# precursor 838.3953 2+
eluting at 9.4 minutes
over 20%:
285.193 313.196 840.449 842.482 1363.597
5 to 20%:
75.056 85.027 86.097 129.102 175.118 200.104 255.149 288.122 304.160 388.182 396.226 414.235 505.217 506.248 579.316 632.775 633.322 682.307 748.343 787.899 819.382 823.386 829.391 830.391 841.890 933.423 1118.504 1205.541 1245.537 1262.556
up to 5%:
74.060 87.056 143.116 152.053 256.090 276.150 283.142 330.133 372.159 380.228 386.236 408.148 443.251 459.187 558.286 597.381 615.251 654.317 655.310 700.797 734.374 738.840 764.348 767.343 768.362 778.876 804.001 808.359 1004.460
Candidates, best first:
#1 AAGITGSNANADSELER	confident
Mods: none
Elemental formula: C66H110N22O29
Calculated mass: 1674.7809 Da
Mass error: -2.9 ppm
Intensity explained: 32%
Bonds covered: 12 of 16
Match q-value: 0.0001
From protein: Phage shock protein A (IM30), suppresses sigma54-dependent transcription (MEALZ_0621, G4T0N6)
Position in protein: 206-222
Taxon: Methylotuvimicrobium alcaliphilum
Precursor neutral mass: 1674.776 Da
Peaks accounted for: 175.118 y_1; 304.160 y_2; 633.322 y_5; 748.343 y_6; 819.382 y_7; 933.423 y_8; 1004.460 y_9; 1118.504 y_10; 1205.541 y_11; 1262.556 y_12; 1363.597 y_13; 682.307 y_13(2+); 738.840 y_14(2+); 200.104 b_3; 414.235 b_5; 558.286 b_7; 1245.537 y_12-NH3; 396.226 b_5-H2O; 654.317 b_8-H2O; 386.236 a_5; 829.391 precursor-H2O(2+); 74.060 imm(T); 86.097 imm(L/I); 87.056 imm(N)

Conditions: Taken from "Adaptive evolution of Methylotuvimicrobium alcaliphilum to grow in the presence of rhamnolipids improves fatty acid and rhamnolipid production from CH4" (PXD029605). The material is from Methylotuvimicrobium alcaliphilum 20Z. Experimental condition: material: cells; medium: Pi medium with methane. Proteins were subjected to digestion with trypsin. For these measurements the instrument was 6550 iFunnel Q-TOF LC/MS.